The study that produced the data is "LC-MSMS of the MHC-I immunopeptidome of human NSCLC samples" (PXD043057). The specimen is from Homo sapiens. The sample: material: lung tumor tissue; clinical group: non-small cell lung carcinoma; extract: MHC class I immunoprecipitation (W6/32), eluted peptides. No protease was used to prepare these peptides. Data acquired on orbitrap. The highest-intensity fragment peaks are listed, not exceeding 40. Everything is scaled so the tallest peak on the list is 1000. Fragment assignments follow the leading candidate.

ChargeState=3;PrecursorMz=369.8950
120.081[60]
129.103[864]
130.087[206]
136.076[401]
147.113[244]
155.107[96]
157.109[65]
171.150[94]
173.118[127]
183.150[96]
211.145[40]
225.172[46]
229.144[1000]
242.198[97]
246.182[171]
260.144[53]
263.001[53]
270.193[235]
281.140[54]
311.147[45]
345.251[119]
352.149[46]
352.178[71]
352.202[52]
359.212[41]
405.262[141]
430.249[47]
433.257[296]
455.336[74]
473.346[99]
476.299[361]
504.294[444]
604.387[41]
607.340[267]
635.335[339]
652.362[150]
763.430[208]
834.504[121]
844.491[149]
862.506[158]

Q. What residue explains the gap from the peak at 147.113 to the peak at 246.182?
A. The gap is 99.069, which matches valine (V), residue mass 99.068.

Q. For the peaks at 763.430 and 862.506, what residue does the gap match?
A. Gap: 99.076 | Match: valine (V) | Residue mass: 99.068

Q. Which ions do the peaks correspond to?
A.
  129.103 y1-H2O
  130.087 y1-NH3
  136.076 imm Y
  147.113 y1
  242.198 a2
  246.182 y2
  260.144 internal MK
  270.193 b2
  345.251 y3
  359.212 internal MKV
  405.262 a3
  430.249 internal AMKV
  433.257 b3
  455.336 y4-H2O
  473.346 y4
  476.299 a4
  504.294 b4
  604.387 y5
  607.340 a5
  635.335 b5
  763.430 b6
  834.504 a7
  844.491 b7-H2O
  862.506 b7

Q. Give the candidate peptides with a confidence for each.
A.
1. RIYAMKVVK - near certain

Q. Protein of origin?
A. Protein kinase C iota type (PRKCI, P41743), residues 278 to 286.